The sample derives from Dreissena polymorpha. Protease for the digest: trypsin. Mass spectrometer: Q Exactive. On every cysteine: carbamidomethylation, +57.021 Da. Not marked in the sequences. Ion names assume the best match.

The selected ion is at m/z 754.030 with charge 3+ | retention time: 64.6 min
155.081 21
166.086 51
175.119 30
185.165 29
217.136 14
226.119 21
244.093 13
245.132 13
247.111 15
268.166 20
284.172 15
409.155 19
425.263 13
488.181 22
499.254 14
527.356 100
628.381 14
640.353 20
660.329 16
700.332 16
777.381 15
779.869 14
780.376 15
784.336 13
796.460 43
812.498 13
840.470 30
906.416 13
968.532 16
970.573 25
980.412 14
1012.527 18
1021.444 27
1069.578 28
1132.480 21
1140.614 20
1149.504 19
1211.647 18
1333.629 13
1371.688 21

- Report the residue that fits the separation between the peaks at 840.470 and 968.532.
  That is a gap of 128.062, so it matches glutamine (Q) (residue mass 128.059).

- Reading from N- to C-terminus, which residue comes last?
  Arginine, R.

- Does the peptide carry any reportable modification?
  Yes, report oxidation on M2.

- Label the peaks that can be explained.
  y1 +R 175.119, y3 +HL 425.263, y5 +SQ 640.353, y7 +SL 840.470, y8 +Q 968.532, y9 +T 1069.578, y10 +A 1140.614, y11 +A 1211.647, y12 +C 1371.688, b2 +VM[Oxidation] 247.111

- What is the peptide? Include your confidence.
  VM[Oxidation]SAQNELCAATQSLSQHLR, 99%

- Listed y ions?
  y1, y3, y5, y7, y8, y9, y10, y11 and y12.